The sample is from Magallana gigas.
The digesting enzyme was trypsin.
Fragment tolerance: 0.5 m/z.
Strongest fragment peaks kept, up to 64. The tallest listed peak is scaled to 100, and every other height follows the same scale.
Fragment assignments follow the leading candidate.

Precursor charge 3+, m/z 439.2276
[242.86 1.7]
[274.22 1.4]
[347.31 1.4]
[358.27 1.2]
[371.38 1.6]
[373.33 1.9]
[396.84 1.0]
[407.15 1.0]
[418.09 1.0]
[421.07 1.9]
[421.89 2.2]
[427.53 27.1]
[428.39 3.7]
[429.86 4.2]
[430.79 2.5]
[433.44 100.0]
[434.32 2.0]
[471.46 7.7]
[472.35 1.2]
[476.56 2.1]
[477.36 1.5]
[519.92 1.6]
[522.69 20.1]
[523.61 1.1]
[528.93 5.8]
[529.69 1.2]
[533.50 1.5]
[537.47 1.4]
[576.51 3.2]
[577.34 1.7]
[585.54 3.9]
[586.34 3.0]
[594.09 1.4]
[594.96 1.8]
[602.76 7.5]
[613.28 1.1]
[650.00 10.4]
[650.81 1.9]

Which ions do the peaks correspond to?
427.53 y7++
471.46 y8++
528.93 y9++
433.44 precursor-H2O+++

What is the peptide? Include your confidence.
1. QMDSLKEHLSK - 99%

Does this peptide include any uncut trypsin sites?
1: after K6.

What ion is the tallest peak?
m/z 433.44 corresponds to precursor-H2O+++, i.e. the whole peptide after loss of water.

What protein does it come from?
2-oxoisovalerate dehydrogenase subunit alpha (A0A8W8HNG8), residues 409 to 419 (other genes whose proteins hold it: 2).